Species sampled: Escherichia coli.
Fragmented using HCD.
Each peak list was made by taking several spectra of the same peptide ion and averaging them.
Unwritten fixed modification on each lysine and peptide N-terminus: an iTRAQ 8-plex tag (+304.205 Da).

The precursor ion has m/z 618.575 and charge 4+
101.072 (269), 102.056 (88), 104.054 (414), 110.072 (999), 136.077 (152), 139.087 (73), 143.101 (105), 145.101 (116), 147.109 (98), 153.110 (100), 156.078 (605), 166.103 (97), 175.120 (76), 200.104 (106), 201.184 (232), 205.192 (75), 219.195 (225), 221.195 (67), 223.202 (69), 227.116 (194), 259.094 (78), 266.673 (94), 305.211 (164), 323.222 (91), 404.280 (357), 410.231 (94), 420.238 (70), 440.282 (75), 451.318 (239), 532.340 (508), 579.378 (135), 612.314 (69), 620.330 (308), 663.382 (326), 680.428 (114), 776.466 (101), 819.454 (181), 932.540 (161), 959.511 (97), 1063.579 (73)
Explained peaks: 110.07 is immonium H | 156.08 is y1 | 532.34 is b2 | 104.05 is immonium M | 404.28 is b1 | 663.38 is b3 | 101.07 is immonium Q | 227.12 is y2 | 305.21 is whole tag | 200.10 is internal AQ | 776.47 is b4 | 959.51 is y10 | 102.06 is immonium E | 259.09 is internal EE | 612.31 is y7
Suggested sequence: VQMLAQAAEEHPLHGGTGIAH [90%]
Modifications: only the fixed ones; Monoisotopic mass: 2470.2694 Da; Backbone bonds with an ion: 8 of 20; Protein: Glutamine--fructose-6-phosphate aminotransferase [isomerizing] (glmS, P17169); Location: 52-72; Protein's organism: Escherichia coli